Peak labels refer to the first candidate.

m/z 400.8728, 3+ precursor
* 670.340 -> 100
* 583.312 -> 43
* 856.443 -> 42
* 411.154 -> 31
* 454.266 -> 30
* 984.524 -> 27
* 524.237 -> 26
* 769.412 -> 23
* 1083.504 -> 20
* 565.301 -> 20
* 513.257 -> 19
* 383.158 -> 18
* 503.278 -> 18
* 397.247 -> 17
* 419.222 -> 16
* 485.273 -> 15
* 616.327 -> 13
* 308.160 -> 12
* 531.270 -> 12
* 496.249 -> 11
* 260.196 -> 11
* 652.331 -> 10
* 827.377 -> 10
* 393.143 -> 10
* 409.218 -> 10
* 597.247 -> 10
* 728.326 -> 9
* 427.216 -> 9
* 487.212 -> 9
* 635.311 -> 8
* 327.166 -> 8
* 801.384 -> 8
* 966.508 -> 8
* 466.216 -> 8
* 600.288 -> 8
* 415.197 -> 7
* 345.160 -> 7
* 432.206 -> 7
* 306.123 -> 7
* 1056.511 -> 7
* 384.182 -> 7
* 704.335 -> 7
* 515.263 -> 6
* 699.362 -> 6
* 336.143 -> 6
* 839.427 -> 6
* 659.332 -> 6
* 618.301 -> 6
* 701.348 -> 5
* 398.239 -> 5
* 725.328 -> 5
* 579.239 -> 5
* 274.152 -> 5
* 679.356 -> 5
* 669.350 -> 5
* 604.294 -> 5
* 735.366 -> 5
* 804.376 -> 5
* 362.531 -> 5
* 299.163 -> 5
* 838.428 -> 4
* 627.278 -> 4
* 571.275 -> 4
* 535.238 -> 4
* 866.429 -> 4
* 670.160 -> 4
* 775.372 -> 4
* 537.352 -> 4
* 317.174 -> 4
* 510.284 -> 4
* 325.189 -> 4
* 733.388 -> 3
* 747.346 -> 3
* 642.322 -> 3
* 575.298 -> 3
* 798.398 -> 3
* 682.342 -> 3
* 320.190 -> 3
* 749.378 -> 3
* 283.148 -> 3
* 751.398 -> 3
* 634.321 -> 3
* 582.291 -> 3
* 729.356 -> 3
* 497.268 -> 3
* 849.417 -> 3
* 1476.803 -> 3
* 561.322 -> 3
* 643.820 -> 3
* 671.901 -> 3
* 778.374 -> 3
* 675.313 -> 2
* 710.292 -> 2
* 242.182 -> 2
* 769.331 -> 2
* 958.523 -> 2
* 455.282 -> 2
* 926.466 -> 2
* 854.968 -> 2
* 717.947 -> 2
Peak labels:
  260.20 y2 +LK
  397.25 y3 +H
  454.27 y4 +G
  583.31 y5 +E
  670.34 y6 +S
  769.41 y7 +V
  856.44 y8 +S
  984.52 y9 +K
  362.53 y10+++ +T
  345.16 b3 +DTK
  432.21 b4 +S
  531.27 b5 +V
  618.30 b6 +S
  747.35 b7 +E
  804.38 b8 +G
  242.18 y2-H2O
  565.30 y5-H2O
  283.15 y5-H2O++
  652.33 y6-H2O
  751.40 y7-H2O
  838.43 y8-H2O
  839.43 y8-NH3
  966.51 y9-H2O
  327.17 b3-H2O
  513.26 b5-H2O
  600.29 b6-H2O
  729.36 b7-H2O
  317.17 a3
  503.28 a5
  411.15 int(SEGH)
Call: DTKSVSEGHLK
Confidence: high, 99%
Mods: none; Calculated mass: 1199.6146 Da; Error: -15.0 ppm; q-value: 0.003; From protein: Glial fibrillary acidic protein (Gfap, P47819)

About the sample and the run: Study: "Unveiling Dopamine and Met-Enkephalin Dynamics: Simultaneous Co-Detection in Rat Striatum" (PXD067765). The sample was obtained from Rattus norvegicus. Sample details: material: striatal slice releasate; extract: C18 microbead capture. The samples were not digested with a protease. The spectra were recorded on timsTOF Pro 2.